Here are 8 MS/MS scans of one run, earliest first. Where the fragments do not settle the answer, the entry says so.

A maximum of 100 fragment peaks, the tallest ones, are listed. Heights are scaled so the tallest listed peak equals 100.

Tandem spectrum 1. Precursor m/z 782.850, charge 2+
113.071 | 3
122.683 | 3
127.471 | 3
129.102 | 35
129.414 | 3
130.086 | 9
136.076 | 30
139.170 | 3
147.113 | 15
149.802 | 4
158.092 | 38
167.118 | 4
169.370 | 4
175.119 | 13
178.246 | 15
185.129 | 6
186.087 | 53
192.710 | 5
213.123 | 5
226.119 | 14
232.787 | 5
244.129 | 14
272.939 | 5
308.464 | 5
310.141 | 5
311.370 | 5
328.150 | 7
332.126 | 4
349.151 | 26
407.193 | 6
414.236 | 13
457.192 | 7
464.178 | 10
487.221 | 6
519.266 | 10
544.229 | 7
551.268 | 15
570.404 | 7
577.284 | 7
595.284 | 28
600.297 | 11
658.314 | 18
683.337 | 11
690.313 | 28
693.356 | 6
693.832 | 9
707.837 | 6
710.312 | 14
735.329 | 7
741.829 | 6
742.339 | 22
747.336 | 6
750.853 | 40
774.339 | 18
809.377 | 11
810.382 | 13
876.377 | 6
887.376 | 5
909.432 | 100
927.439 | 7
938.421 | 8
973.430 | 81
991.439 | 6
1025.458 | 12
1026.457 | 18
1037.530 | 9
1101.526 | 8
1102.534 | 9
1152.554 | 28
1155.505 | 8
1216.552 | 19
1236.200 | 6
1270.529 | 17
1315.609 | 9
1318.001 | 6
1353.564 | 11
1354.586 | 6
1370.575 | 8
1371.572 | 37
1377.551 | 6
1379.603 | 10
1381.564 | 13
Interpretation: NAYDKPEM(ox)GEE(-h2o)GVK (prob. 65%) / NAYDKPEM(ox)GE(-h2o)EGVK (prob. 20%) / something else (prob. 15%)
The peaks do not settle the modification site.
Fragment matches under the best match: 129.10 = y1-H2O | 130.09 = y1-NH3 | 136.08 = imm. Y | 147.11 = y1 | 158.09 = a2 | 186.09 = b2 | 332.13 = b3-NH3 | 349.15 = b3 | 407.19 = int YDK | 414.24 = y4 | 464.18 = b4 | 487.22 = y9²⁺ | 519.27 = y10-CH4SO²⁺ | 551.27 = y10²⁺ | 600.30 = y6 | 658.31 = y12-CH4SO²⁺ | 683.34 = y7-CH4SO | 690.31 = y12²⁺ | 747.34 = y7 | 750.85 = p-CH4SO²⁺ | 774.34 = p-NH3²⁺ | 876.38 = y8 | 909.43 = y9-CH4SO | 973.43 = y9 | 1037.53 = y10-CH4SO | 1101.53 = y10 | 1102.53 = y10 13C | 1152.55 = y11-CH4SO | 1216.55 = y11 | 1315.61 = y12-CH4SO | 1354.59 = b13-CH4SO | 1379.60 = y12

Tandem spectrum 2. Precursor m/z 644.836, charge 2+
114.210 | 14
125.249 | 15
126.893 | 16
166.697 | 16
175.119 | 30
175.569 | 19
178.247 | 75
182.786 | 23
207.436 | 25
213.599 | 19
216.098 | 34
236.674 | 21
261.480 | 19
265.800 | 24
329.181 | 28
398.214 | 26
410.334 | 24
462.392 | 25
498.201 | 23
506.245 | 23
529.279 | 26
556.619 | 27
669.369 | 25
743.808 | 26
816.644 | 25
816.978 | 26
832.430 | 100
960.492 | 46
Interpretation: NTLQYASLH(cam)GK (prob. 70%) / something else (prob. 30%)
Fragment matches: 216.10 = b2 | 329.18 = b3 | 398.21 = y3 | 669.37 = y6 | 832.43 = y7 | 960.49 = y8

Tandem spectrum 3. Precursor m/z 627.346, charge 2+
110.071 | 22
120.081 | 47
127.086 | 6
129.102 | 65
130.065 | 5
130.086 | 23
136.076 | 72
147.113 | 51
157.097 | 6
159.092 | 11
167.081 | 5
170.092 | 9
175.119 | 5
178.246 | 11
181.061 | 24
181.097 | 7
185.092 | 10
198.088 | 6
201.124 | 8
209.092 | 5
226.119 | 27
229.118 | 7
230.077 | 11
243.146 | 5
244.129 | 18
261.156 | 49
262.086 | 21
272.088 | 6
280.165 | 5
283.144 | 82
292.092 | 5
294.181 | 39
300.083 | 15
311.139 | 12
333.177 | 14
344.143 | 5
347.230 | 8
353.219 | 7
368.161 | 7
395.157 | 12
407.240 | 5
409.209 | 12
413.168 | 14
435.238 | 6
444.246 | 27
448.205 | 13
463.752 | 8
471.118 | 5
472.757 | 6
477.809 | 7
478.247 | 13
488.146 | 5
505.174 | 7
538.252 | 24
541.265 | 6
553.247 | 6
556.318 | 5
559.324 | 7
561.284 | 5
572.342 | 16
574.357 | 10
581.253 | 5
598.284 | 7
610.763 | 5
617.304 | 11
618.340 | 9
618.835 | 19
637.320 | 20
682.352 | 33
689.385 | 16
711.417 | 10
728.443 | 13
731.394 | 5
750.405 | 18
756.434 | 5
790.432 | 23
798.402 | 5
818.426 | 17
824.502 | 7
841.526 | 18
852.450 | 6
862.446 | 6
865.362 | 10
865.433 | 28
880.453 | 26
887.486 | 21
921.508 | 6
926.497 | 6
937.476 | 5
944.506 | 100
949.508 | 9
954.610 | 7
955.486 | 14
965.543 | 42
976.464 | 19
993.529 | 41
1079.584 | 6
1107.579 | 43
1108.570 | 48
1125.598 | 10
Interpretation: DN(-nh3)SLLRPTINK (prob. 55%) / something else (prob. 45%)
Fragment matches: 129.10 = y1-H2O | 130.09 = y1-NH3 | 147.11 = y1 | 243.15 = y2-H2O | 244.13 = y2-NH3 | 261.16 = y2 | 272.09 = a3 | 300.08 = b3 | 395.16 = b4-H2O | 413.17 = b4 | 477.81 = y8²⁺ | 572.34 = y5 | 618.34 = p-H2O²⁺ | 618.84 = p-NH3²⁺ | 682.35 = b6 | 711.42 = y6-NH3 | 728.44 = y6 | 824.50 = y7-NH3 | 841.53 = y7 | 862.45 = b8-H2O | 880.45 = b8 | 954.61 = y8 | 965.54 = a9 | 993.53 = b9 | 1079.58 = a10 | 1107.58 = b10

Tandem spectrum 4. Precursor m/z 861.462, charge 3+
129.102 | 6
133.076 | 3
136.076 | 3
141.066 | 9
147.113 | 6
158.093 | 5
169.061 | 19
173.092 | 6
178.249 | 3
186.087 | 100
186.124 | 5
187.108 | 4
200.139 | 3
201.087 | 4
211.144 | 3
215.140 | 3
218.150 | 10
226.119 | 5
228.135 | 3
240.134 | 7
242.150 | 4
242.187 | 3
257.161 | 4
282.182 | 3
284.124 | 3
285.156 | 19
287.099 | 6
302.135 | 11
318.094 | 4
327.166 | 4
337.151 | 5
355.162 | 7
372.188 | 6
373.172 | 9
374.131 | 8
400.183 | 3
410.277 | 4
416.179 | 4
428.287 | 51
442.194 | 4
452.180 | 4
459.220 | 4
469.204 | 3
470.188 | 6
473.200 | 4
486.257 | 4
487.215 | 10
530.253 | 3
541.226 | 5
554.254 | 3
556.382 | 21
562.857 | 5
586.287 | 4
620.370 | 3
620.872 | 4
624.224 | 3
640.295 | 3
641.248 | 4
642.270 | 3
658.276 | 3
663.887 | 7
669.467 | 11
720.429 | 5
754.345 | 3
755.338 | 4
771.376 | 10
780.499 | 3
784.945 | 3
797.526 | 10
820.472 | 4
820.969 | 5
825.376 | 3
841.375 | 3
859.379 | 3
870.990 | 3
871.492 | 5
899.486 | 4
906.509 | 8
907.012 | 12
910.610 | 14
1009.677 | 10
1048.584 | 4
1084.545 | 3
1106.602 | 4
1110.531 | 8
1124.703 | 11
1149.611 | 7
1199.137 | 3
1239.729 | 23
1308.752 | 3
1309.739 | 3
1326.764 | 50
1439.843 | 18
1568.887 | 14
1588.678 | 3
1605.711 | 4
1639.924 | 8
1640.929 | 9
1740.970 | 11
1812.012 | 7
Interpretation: ANVSNGNIATAEISNDVLQLKP(ox)LGK (prob. 35%) / something else (prob. 65%)
Fragment matches: 129.10 = y1-H2O | 147.11 = y1 | 158.09 = a2 | 169.06 = b2-NH3 | 186.09 = b2 | 186.12 = y2-H2O | 187.11 = y2-NH3 | 257.16 = a3 | 284.12 = int TAE-H2O | 285.16 = b3 | 302.14 = int TAE | 355.16 = b4-NH3 | 372.19 = b4 | 373.17 = int ATAE | 416.18 = int SNDV | 469.20 = b5-NH3 | 620.87 = y11²⁺ | 820.97 = y15²⁺ | 871.49 = y16²⁺ | 907.01 = y17²⁺ | 1149.61 = y22²⁺ | 1199.14 = y23²⁺ | 1309.74 = y12-H2O | 1640.93 = y15

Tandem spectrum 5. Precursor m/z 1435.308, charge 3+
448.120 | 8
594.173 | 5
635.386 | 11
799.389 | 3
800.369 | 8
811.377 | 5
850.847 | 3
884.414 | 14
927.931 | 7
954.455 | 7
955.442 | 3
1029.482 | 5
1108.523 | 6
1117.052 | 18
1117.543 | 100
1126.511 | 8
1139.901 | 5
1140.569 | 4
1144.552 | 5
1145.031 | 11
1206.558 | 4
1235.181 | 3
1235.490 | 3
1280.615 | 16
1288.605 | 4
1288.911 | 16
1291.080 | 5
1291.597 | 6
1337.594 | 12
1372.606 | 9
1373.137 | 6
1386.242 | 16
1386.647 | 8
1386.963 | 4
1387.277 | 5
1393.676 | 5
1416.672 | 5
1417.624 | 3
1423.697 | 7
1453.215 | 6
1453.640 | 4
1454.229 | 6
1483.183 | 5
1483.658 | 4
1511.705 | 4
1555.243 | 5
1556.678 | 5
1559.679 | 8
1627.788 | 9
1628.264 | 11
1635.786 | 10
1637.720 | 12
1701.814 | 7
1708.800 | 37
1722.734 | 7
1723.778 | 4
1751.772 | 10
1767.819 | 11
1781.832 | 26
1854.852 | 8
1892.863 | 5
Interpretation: not identified

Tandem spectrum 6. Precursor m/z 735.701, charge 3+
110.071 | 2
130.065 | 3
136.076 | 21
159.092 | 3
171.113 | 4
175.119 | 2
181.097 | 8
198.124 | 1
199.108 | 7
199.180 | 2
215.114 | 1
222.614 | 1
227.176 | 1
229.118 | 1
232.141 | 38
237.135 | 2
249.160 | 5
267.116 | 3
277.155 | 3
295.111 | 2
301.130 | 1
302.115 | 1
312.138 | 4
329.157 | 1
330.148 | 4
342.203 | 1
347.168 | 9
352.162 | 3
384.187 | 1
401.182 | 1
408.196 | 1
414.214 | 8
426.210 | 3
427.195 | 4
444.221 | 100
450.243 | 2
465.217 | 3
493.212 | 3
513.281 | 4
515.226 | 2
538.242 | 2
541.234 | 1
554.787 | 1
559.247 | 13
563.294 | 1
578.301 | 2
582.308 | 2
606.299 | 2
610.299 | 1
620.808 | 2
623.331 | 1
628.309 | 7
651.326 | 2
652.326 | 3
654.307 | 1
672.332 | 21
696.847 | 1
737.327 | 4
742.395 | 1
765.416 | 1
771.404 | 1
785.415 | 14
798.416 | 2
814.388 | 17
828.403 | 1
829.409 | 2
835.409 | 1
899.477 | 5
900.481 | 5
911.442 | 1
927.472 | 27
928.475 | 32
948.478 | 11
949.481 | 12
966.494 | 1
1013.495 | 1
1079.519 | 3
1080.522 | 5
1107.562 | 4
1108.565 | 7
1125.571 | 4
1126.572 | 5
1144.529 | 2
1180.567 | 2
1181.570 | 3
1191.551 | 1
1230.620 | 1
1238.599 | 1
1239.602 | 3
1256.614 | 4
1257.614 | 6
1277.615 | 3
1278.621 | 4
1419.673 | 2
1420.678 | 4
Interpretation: LYHVDWIPTMYVIDP(ox)NGR (prob. 60%) / LYHVDWIPTM(ox)YVIDPNGR (prob. 15%) / something else (prob. 25%)
The peaks do not settle the modification site.
Fragment matches under the best match: 110.07 = imm. H | 136.08 = imm. Y | 159.09 = imm. W | 175.12 = y1 | 215.11 = y2-NH3 | 232.14 = y2 | 249.16 = a2 | 277.16 = b2 | 312.14 = int PTM-H2O | 329.16 = y3-NH3 | 330.15 = int PTM | 352.16 = int HVD | 401.18 = int VDW | 414.21 = b3 | 493.21 = int PTMY | 513.28 = b4 | 515.23 = int YHVD | 538.24 = int HVDW | 563.29 = b9²⁺ | 610.30 = b5-H2O | 628.31 = b5 | 814.39 = b6 | 899.48 = a7 | 900.48 = a7 13C | 927.47 = b7 | 949.48 = y8 | 1080.52 = y9 | 1107.56 = b9-H2O | 1125.57 = b9 | 1126.57 = b9 13C | 1181.57 = y10 | 1238.60 = b10-H2O | 1256.61 = b10 | 1278.62 = y11 | 1419.67 = b11

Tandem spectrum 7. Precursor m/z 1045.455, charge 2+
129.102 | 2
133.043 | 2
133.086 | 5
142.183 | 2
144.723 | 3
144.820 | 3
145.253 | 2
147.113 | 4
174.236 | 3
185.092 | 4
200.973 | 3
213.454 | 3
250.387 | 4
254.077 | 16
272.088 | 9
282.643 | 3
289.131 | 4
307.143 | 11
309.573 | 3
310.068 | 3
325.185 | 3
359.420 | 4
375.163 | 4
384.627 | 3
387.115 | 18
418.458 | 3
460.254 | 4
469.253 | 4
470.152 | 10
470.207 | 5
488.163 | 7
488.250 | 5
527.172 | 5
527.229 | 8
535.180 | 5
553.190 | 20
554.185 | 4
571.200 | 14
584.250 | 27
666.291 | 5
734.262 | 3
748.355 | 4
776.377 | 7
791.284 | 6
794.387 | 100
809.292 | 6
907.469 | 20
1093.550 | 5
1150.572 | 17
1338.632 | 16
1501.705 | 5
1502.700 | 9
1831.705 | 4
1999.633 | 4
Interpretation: (ac)-NDDTTYGMGWLPLGGYC(cam)K (prob. 90%)
Calculated monoisotopic mass: 2088.8921 Da; Bond coverage: 15 of 17
Fragment matches: 129.10 = y1-H2O | 133.04 = imm. C(cam) | 147.11 = y1 | 254.08 = b2-H2O | 272.09 = b2 | 289.13 = y2-H2O | 307.14 = y2 | 325.19 = int PLGG | 387.12 = b3 | 470.15 = b4-H2O | 470.21 = y3 | 488.16 = b4 | 488.25 = int PLGGY | 527.23 = y4 | 571.20 = b5-H2O | 584.25 = y5 | 734.26 = b6-H2O | 791.28 = b7-H2O | 794.39 = y7 | 809.29 = b7 | 907.47 = y8 | 1093.55 = y9 | 1150.57 = y10 | 1338.63 = y12 | 1501.71 = y13 | 1502.70 = y13 13C

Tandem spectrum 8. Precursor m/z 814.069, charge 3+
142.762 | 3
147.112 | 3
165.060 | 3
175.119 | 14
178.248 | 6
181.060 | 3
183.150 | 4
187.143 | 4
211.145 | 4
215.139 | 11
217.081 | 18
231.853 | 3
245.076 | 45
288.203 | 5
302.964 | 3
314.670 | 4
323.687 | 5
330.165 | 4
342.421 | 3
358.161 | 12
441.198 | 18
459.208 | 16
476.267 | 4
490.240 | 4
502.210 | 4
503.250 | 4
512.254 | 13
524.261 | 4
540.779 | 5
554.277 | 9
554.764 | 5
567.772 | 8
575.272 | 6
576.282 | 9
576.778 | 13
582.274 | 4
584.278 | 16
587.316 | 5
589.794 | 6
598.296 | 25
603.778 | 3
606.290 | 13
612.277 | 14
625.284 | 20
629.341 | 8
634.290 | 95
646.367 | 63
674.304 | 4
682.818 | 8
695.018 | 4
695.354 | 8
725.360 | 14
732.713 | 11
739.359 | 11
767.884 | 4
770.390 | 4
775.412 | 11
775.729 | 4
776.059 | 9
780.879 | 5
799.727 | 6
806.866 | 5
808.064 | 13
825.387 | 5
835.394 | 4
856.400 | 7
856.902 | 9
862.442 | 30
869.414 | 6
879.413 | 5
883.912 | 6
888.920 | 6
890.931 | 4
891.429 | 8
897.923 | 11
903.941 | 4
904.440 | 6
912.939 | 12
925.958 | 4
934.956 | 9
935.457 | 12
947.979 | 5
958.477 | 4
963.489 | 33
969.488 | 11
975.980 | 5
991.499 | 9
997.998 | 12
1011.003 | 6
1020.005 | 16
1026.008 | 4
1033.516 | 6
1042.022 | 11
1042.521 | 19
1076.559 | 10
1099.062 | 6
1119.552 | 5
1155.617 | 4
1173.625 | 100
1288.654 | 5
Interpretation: none found

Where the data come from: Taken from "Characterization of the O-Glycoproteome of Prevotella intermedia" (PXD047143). The sample material stems from Prevotella intermedia ATCC 25611 = DSM 20706. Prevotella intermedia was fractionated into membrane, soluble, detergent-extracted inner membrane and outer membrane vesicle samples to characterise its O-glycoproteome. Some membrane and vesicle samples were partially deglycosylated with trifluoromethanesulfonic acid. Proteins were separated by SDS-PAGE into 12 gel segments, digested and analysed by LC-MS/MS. Sample details: strain: ATCC 25611. Enzyme used for proteolysis: trypsin. Data acquired on Orbitrap Fusion Lumos.